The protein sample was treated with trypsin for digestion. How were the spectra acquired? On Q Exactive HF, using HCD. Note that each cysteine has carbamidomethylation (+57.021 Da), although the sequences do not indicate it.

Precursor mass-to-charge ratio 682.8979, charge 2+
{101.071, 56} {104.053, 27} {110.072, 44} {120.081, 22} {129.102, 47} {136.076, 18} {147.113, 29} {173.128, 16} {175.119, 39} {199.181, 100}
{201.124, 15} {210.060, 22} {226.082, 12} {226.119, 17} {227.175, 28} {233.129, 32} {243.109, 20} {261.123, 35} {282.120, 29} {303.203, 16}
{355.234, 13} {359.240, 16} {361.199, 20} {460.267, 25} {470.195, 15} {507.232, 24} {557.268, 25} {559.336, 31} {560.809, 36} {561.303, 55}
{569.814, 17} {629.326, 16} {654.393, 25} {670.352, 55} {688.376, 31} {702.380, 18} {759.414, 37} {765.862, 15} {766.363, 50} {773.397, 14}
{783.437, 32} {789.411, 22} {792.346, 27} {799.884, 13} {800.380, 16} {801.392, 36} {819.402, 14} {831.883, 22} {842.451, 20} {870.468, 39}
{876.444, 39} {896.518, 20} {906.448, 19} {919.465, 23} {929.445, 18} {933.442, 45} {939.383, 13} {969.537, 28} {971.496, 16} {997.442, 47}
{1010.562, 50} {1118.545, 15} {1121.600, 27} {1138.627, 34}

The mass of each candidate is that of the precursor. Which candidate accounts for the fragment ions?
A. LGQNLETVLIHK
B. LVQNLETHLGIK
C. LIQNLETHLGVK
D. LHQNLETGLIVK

Final answer: C, LIQNLETHLGVK. The b and y ions that match come to 1 for A, 1 for B, 10 for C and 1 for D.

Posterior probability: 99%
Explained peaks:
101.071  Imm-Q
110.072  Imm-H
129.102  y1-H2O
147.113  y1
199.181  a2
227.175  b2
303.203  y3
355.234  b3
560.809  y10-H2O++
561.303  y10-NH3++
569.814  y10++
654.393  y6
783.437  y7
896.518  y8
1010.562  y9
1121.600  y10-NH3
1138.627  y10
Likely also present: RAAEELMQNQSSDLDLAR (3+, m/z 683.00): y1 175.119, y3 359.240, b5 557.268, b6 670.352, y6 702.380, y7 789.411, b7 801.392, y8 876.444, b8 929.445, y10 1118.545